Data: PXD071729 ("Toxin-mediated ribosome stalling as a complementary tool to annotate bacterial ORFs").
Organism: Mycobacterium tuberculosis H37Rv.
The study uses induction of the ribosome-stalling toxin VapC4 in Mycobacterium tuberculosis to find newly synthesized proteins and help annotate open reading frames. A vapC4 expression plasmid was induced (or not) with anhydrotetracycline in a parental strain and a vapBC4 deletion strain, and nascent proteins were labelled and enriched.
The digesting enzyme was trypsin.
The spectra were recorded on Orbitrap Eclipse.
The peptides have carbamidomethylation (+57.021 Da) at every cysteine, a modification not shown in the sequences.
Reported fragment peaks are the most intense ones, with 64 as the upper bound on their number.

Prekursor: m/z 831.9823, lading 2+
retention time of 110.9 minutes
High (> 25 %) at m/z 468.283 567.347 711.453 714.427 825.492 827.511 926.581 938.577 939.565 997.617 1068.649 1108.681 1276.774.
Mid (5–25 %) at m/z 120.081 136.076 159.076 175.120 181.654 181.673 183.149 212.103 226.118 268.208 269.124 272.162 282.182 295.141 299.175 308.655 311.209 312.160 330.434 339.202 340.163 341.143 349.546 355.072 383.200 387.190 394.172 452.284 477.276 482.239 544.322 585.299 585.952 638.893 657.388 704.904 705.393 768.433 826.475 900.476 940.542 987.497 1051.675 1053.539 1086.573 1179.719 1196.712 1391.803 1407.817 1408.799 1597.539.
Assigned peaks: y1 (175.120), y7 (711.453), y8 (825.492), y9 (938.577), y10 (1051.675), y11 (1108.681), y12 (1179.719), y13 (1276.774), y13^2 (638.893), y14 (1391.803), b2 (159.076), b3 (272.162), b4 (387.190), PAG internal (226.118), NPG internal (269.124), PAGI internal (339.202), DPAG internal (341.143), PAGIL internal (452.284)
Candidates: {"SALDPAGILNPGVLLGR": "firm, 99%"}
Mods: none
Molecular formula: C74H127N21O22
Bond coverage: 10 of 16
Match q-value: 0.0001
From protein: Possible alkyldihydroxyacetonephosphate synthase AgpS (Alkyl-DHAP synthase) (Alkylglycerone-phosphate synthase) (agpS, O05784)
Likely interfering peptide: VSPLAVQM(ox)IMPNGAAAVIGLQLGAR (3+, m/z 831.80): b5 (468.283), y5 (544.322), b6 (567.347), y7 (714.427), y8 (827.511), y9 (926.581), y10 (997.617), y11 (1068.649), b10 (1086.573), y13 (1196.712), y15 (1407.817)